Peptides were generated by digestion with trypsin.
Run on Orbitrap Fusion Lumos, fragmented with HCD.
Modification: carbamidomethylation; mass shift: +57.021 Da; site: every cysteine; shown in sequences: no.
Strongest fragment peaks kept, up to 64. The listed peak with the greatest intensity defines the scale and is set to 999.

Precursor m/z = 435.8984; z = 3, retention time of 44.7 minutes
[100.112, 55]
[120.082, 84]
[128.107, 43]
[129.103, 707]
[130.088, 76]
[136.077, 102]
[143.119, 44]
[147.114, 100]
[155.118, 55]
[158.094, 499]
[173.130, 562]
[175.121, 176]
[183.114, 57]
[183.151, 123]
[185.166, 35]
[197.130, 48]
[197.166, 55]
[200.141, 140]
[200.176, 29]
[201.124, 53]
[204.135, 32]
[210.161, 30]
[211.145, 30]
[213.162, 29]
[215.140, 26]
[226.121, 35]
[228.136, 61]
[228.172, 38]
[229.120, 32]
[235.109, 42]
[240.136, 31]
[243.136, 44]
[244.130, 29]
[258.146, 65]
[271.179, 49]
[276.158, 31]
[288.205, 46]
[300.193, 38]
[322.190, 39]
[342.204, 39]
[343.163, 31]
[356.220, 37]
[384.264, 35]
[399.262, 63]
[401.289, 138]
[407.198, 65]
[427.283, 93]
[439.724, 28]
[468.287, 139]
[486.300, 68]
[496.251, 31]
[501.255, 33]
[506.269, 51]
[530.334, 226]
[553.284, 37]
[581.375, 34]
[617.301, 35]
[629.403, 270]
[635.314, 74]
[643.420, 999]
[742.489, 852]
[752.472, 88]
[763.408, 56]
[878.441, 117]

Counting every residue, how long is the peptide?
A total of 11 residues.

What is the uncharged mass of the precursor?
Using (m/z − 1.00728) × 3, the mass is 1304.673 Da.

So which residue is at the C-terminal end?
Lysine, i.e. K.

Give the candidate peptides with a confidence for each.
1. SINLDKEVMEK - 0.99

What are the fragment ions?
y1-H2O: 129.103
y1-NH3: 130.088
y1: 147.114
a2: 173.130
b2-H2O: 183.114
b2: 201.124
y2-H2O: 258.146
y2: 276.158
y3: 407.198
y7^2+: 439.724
y4: 506.269
y9^2+: 553.284
y5-H2O: 617.301
y5: 635.314
y6: 763.408
y7: 878.441
Looks chimeric with: KLVELLR (2+, m/z 435.80): y1 175.121, y2 288.205, y3 401.289, y4 530.334, y5 629.403, y6 742.489